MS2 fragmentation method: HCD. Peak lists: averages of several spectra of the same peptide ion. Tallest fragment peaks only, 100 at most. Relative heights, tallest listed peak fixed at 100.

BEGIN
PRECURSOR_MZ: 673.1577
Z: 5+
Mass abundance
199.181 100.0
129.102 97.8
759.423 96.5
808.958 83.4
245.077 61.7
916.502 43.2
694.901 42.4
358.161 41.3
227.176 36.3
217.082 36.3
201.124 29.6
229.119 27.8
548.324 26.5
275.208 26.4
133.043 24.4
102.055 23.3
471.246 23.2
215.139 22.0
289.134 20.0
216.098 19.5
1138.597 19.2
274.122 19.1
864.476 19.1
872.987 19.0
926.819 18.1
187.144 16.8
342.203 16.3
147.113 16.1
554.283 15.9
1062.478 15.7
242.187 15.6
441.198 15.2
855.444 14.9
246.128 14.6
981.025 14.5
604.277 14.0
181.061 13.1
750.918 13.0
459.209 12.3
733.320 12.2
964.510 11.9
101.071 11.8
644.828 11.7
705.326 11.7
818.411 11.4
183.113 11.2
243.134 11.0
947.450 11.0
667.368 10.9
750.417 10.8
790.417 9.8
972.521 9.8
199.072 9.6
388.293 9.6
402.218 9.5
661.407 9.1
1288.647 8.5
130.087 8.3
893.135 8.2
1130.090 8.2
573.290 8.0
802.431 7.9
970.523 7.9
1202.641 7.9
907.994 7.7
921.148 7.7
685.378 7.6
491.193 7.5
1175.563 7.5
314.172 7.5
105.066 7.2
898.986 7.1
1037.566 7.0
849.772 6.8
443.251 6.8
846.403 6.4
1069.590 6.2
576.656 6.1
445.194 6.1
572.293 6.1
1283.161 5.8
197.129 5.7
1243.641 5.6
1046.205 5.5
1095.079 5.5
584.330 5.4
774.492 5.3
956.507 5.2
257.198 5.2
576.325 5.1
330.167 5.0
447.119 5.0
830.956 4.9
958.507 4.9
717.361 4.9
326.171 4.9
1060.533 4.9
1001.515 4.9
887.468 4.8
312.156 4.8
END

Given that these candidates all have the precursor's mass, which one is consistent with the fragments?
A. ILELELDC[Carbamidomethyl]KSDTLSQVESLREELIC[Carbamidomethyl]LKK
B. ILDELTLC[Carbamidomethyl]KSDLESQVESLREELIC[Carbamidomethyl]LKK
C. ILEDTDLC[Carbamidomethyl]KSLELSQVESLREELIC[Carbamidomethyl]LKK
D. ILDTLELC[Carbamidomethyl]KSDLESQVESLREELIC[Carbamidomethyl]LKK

Answer: B
Looking at matched b and y ions, we get 12 for A, 27 for B, 19 for C and 25 for D.

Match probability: 0.99
Assigned peaks: a2 at 199.181; y1-18 at 129.102; y12^2 at 759.423; y13^2 at 808.958; internal-DE at 245.077; y15^2 at 916.502; y11^2 at 694.901; internal-LDE at 358.161; b2 at 227.176; internal-ES at 217.082; internal-SL at 201.124; internal-LD at 229.119; y4 at 548.324; y2 at 275.208; Imm-C(cam) at 133.043; Imm-E at 102.055; b4 at 471.246; internal-LT at 215.139; internal-C[Carbamidomethyl]K at 289.134; internal-SQ at 216.098; y19^2 at 1138.597; internal-LC[Carbamidomethyl] at 274.122; y14-17^2 at 864.476; y14^2 at 872.987; y23^3 at 926.819; internal-LT-28 at 187.144; b3 at 342.203; y1 at 147.113; internal-LK at 242.187; y21^3 at 855.444; internal-LC[Carbamidomethyl]-28 at 246.128; y16^2 at 981.025; y12-18^2 M+1 at 750.918; internal-DELT at 459.209; y24^3 at 964.510; Imm-Q at 101.071; b11^2 at 644.828; internal-SL-18 at 183.113; internal-EL at 243.134; b6-18 at 667.368; y12-18^2 at 750.417; internal-ES-18 at 199.072; y3 at 388.293; internal-LC[Carbamidomethyl]K at 402.218; y5 at 661.407; b11 at 1288.647; y1-17 at 130.087; y22^3 at 893.135; y19-17^2 at 1130.090; y20^2 at 1202.641; y15-17^2 at 907.994; b6 at 685.378; internal-C[Carbamidomethyl]KSD at 491.193; y17^2 at 1037.566; a4 at 443.251; internal-SDLE at 445.194; internal-LT-18 at 197.129; y18^2 at 1095.079; b5 at 584.330; y6 at 774.492; y2-18 at 257.198; internal-LES at 330.167; internal-LES-18 at 312.156